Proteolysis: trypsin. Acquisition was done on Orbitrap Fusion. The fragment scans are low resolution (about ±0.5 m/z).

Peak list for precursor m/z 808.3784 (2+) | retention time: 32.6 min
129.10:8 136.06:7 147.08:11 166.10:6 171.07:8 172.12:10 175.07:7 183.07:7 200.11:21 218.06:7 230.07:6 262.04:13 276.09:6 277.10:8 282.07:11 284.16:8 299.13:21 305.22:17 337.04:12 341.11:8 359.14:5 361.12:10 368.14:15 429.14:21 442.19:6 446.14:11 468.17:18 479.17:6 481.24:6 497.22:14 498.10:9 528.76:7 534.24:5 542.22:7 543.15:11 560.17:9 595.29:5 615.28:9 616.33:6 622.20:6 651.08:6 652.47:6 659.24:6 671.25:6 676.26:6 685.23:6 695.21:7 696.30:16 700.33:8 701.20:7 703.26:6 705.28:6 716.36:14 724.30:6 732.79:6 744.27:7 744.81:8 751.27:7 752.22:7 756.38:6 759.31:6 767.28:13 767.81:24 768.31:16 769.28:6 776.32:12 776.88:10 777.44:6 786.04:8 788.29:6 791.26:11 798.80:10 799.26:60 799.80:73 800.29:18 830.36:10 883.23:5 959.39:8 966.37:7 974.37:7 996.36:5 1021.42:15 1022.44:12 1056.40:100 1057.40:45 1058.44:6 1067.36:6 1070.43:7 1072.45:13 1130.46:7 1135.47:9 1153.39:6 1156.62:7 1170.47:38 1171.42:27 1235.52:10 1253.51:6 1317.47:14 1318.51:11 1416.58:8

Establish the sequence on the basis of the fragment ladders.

The neutral mass is 1614.742 Da for the 2+ precursor at m/z 808.3784.

y series, reading in from the C-terminus, initial value water plus a proton (19.018):
y1 147.08: +128.06 = K/Q
y2 218.06: +70.98 = A
y3 305.22: +87.16 = S
y4 468.17: +162.95 = Y
y5 615.28: +147.11 = F
y6 716.36: +101.08 = T
y7 830.36: +114.00 = N
y8 959.39: +129.03 = E
y9 1056.40: +97.01 = P
y10 1170.47: +114.07 = N
y11 1317.47: +147.00 = a mass that would fit F, or M(+15.99)
y12 1416.58: +99.11 = V
Taking the last y ion from MH+ leaves 199.17 = a gap that may be A + K/Q (this step gives no order)

Here is the b series, read from the N-terminus and starting from a proton (1.007):
b ion 299.13: +298.12 = a gap that this step does not resolve
b ion 446.14: +147.01 = a mass that would fit F, or M(+15.99)
b ion 560.17: +114.03 = N

From these steps alone: [199.17 Da]V[147.01 Da]NPENTFYSA(K/Q).

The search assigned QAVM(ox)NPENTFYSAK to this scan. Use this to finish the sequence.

The gap of 199.17 is QA, calculated 199.096.
The gap of 147.01 is M(ox), calculated 147.035.
Its calculated mass is 1614.735 Da, and the precursor gives 1614.742.

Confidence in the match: confident, 99%
Identified fragments:
ion	m/z
y1-H2O	129.10
Imm-Y	136.06
y1	147.08
a2	172.12
b2-NH3	183.07
b2 or y2-H2O	200.11
y2	218.06
b3-NH3	282.07
b3	299.13
y3	305.22
b4-NH3	429.14
b4	446.14
y4	468.17
y9 2+	528.76
b5-H2O	542.22
b5-NH3	543.15
b5	560.17
y5	615.28
y11 2+	659.24
y6	716.36
y13 2+	744.27
b7-H2O	768.31
parent-H2O 2+	799.80
y7	830.36
b8-NH3	883.23
y8	959.39
y9	1056.40
y9 iso1	1057.40
b10-H2O	1130.46
y10-NH3	1153.39
y10	1170.47
y10 iso1	1171.42
y11	1317.47
y11 iso1	1318.51
y12	1416.58